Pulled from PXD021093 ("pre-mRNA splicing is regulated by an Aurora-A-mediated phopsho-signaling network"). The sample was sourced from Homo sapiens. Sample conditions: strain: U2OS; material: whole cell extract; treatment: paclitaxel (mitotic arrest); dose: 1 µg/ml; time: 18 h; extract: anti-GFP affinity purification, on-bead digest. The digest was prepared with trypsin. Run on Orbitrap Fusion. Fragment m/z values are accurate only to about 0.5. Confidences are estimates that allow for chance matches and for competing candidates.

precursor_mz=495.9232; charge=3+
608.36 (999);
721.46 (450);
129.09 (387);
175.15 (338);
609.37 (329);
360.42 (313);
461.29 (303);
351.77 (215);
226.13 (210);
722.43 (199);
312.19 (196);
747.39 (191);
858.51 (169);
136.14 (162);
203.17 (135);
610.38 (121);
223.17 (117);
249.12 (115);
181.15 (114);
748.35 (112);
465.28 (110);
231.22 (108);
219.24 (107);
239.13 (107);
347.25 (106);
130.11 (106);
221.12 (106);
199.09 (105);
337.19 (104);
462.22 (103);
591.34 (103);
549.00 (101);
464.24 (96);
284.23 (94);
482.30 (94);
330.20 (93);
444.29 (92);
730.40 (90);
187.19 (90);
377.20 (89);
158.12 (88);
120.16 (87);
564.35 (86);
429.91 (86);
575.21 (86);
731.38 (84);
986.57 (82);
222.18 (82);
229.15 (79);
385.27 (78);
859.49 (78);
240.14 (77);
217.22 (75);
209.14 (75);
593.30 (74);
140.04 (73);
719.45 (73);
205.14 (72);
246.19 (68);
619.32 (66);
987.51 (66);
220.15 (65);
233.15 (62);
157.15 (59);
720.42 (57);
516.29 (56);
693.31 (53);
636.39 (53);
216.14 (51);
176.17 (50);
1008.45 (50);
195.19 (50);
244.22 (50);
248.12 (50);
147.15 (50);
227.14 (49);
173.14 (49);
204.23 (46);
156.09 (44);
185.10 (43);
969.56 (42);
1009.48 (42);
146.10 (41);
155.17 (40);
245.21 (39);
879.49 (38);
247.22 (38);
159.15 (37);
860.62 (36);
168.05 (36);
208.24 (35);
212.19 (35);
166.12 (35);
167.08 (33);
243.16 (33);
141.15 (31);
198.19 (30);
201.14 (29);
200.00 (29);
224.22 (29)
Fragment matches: 120.16 [imm F] | 157.15 [y1-H2O] | 158.12 [y1-NH3] | 175.15 [y1] | 216.14 [a2] | 226.13 [b2-H2O] | 229.15 [y2-NH3] | 231.22 [y4^2] | 244.22 [b2] | 246.19 [y2] | 330.20 [y3-NH3] | 347.25 [y3] | 429.91 [y7^2] | 444.29 [y4-NH3] | 461.29 [y4] | 462.22 [y4+i] | 482.30 [b4-H2O] | 549.00 [y9-H2O^2] | 591.34 [y5-NH3] | 608.36 [y5] | 609.37 [y5+i] | 721.46 [y6] | 722.43 [y6+i] | 747.39 [b6-H2O] | 748.35 [b6-H2O+i] | 858.51 [y7] | 859.49 [y7+i] | 986.57 [y8] | 987.51 [y8+i]
Candidate: ENKQQHIFNTAR (99%)
Elemental formula: C63H100N22O20
Calculated monoisotopic mass: 1484.7484 Da
Precursor mass error: -0.4 ppm
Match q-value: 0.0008
Protein match: WD repeat-containing protein 62 (WDR62, O43379)
Order not fixed by the main ion series: E1-N2, K3-Q4